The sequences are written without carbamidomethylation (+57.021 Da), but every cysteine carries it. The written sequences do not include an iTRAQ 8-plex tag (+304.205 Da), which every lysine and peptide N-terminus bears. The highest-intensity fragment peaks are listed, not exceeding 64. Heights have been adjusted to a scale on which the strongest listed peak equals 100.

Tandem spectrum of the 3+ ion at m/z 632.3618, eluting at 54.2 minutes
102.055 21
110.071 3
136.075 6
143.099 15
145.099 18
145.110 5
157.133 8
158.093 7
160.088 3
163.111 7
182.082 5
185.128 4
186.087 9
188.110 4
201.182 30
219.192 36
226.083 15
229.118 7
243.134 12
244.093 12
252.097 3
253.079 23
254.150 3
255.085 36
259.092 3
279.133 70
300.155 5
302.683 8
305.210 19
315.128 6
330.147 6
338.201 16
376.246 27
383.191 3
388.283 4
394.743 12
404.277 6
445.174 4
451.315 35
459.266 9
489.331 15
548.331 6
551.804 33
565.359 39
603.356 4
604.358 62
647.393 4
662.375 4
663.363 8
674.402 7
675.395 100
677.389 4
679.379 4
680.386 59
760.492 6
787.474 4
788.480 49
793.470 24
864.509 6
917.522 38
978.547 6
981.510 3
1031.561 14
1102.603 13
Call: ALDALENALN[Deamidated]NK
Confidence: firm
Next best: none found
Formula: C68[13C]14H139N21[15N]2O27 | Calculated mass: 1894.0621 Da | Precursor error: +0.8 ppm | Share of listed intensity explained: 61% | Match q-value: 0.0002
Fragment assignments: 451.315 (y1 +K) | 565.359 (y2 +N) | 680.386 (y3 +N[Deamidated]) | 793.470 (y4 +L) | 864.509 (y5 +A) | 978.547 (y6 +N) | 376.246 (b1 +A) | 489.331 (b2 +L) | 604.358 (b3 +D) | 675.395 (b4 +A) | 788.480 (b5 +L) | 917.522 (b6 +E) | 1031.561 (b7 +N) | 1102.603 (b8 +A) | 548.331 (y2-NH3) | 662.375 (y3-H2O) | 663.363 (y3-NH3) | 157.133 (internal-AL-CO) | 158.093 (internal-NA-CO) | 185.128 (internal-AL) | 186.087 (internal-NA) | 226.083 (internal-EN-H2O) | 229.118 (internal-LD) | 243.134 (internal-LE) | 244.093 (internal-EN) | 300.155 (internal-LDA) | 315.128 (internal-ENA) | 102.055 (imm(E)) | 305.210 (whole tag)

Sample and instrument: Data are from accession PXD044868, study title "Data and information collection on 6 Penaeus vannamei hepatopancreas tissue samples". The origin of the sample is Penaeus vannamei. Experimental condition: material: hepatopancreas; treatment: white spot syndrome virus infection; time: 12 h post infection. Protein digestion was performed with trypsin. MS instrument: Q Exactive HF.